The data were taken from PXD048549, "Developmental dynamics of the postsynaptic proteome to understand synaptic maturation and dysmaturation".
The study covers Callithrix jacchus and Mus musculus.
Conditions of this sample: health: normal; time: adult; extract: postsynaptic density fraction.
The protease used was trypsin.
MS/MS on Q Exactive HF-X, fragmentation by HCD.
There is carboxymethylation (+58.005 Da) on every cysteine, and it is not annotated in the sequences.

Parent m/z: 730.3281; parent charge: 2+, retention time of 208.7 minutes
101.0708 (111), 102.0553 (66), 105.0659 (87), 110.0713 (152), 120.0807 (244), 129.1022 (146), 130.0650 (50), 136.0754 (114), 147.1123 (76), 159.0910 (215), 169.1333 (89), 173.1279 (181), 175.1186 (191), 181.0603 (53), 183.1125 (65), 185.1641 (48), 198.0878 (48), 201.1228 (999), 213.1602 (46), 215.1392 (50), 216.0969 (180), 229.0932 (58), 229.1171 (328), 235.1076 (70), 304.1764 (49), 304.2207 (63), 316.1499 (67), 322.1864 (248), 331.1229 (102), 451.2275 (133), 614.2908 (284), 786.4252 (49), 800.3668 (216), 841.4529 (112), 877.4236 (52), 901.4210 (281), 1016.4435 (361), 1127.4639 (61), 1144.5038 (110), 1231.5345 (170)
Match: DLSQDTWYEFR
P(correct): 99%
Modified residues: none
Calculated mass: 1458.6416 Da
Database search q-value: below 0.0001
Neutral mass: 1458.642 Da
Peak assignments: 201.1228 a2; 1016.4435 y7; 229.1171 b2; 614.2908 y4; 901.4210 y6; 322.1864 y2; 120.0807 imm F; 800.3668 y5; 159.0910 imm W; 175.1186 y1; 216.0969 internal SQ; 1231.5345 y9; 451.2275 y3; 136.0754 imm Y; 101.0708 imm Q; 1144.5038 y8; 331.1229 internal SQD; 316.1499 b3; 102.0553 imm E; 304.1764 y2-H2O; 198.0878 internal SQ-H2O